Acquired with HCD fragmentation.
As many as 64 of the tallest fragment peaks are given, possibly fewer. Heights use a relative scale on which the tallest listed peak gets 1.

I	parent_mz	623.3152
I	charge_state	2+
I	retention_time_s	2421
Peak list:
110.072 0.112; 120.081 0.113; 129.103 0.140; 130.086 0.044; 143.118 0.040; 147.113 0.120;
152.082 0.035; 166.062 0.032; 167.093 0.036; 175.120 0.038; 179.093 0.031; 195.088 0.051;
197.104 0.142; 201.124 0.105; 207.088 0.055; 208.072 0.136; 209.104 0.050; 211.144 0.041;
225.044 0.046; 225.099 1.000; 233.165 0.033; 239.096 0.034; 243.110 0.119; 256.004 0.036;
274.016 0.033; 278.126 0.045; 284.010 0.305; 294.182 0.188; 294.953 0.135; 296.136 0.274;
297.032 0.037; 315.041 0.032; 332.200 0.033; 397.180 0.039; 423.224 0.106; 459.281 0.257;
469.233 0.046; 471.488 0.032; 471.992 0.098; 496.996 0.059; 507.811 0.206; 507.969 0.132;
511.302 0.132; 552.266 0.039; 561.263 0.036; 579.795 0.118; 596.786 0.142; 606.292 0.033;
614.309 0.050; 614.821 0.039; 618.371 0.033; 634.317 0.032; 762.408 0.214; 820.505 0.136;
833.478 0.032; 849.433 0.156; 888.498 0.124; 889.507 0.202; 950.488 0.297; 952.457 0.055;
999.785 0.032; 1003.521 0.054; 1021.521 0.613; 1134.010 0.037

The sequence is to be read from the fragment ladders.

Precursor m/z 623.3152 at 2+ works out to 1244.616 Da neutral mass.

The y ladder begins at 19.018 (water plus a proton) and is read from the C-terminus:
y1 147.113: +128.095 = K
y2 294.182: +147.069 = F
y3 423.224: +129.042 = E
y4 552.266: +129.042 = E
y6 762.408: +210.142 = a mass that would fit L/I + P
y7 849.433: +87.025 = S
y8 950.488: +101.055 = T
y9 1021.521: +71.033 = A
From: last y ion; to: whole peptide (MH+); difference: 224.10 = a mass that would fit H + S

b ions in order from the N-terminus, measured from a proton (1.007):
b2 225.099: +224.092 = a mass that would fit H + S
b3 296.136: +71.037 = A
b4 397.180: +101.044 = T

What the steps support is [gap 224.092]ATS[gap 210.142]EEFK; they leave the rest open.

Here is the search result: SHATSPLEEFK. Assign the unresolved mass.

224.092 = SH (calculated 224.091)
210.142 = PL (calculated 210.137)
Its calculated mass is 1244.604 Da, and the precursor gives 1244.616.

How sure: 99%
Fragment ions:
- 110.072: imm(H)
- 120.081: imm(F)
- 129.103: y1-H2O
- 130.086: y1-NH3
- 147.113: y1
- 197.104: a2
- 207.088: b2-H2O
- 209.104: int(HA)
- 211.144: int(PL)
- 225.099: b2
- 278.126: b3-H2O
- 294.182: y2
- 296.136: b3
- 397.180: b4
- 423.224: y3
- 469.233: int(PLEE)
- 552.266: y4
- 579.795: y10 2+
- 614.309: p-H2O 2+
- 762.408: y6
- 849.433: y7
- 950.488: y8
- 1003.521: y9-H2O
- 1021.521: y9